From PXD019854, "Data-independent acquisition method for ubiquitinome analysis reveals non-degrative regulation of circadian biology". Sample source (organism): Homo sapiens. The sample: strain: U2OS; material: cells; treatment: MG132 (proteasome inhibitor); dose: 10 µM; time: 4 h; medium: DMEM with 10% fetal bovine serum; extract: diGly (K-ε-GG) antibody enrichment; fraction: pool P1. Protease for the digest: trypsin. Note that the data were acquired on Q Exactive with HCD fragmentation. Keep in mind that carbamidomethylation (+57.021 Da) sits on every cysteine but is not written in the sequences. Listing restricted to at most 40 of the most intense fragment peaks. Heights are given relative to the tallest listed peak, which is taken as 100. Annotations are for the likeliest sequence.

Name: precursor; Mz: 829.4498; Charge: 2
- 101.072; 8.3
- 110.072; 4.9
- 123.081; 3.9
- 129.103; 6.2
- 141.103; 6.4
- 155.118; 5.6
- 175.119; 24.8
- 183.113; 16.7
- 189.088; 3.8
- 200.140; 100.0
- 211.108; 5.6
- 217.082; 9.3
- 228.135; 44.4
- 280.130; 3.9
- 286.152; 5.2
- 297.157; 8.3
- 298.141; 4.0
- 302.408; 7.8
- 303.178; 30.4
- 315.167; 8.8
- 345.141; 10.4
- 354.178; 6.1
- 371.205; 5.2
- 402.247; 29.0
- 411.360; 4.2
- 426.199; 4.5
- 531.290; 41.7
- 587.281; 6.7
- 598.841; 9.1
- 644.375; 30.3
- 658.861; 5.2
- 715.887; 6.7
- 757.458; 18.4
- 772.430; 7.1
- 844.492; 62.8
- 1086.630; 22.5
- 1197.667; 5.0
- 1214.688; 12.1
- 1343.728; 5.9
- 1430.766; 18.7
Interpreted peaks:
175.119,y1
303.178,y2
402.247,y3
531.290,y4
644.375,y5
757.458,y6
844.492,y7
1086.630,y8
1214.688,y9
1343.728,y10
1430.766,y11
715.887,y11++
772.430,y12++
228.135,b2
315.167,b3
286.152,y2-NH3
1197.667,y9-NH3
598.841,y9-H2O++
211.108,b2-NH3
297.157,b3-H2O
298.141,b3-NH3
426.199,b4-H2O
200.140,a2
189.088,int SE-CO
217.082,int SE
345.141,int SEQ
371.205,int QK[+114.0429]
587.281,int SEQK[+114.0429]
101.072,imm(Q)
Peptide call: NISEQK[+114.0429]SLLEVQR
Estimated confidence: 99%
Monoisotopic mass: 1656.8795 Da | Error: +3.3 ppm | Intensity explained: 89% | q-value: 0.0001 | From protein: Protein moonraker (KIAA0753, Q2KHM9) | Location: 209-221 | Organism: Homo sapiens | Order not shown by the fragments: none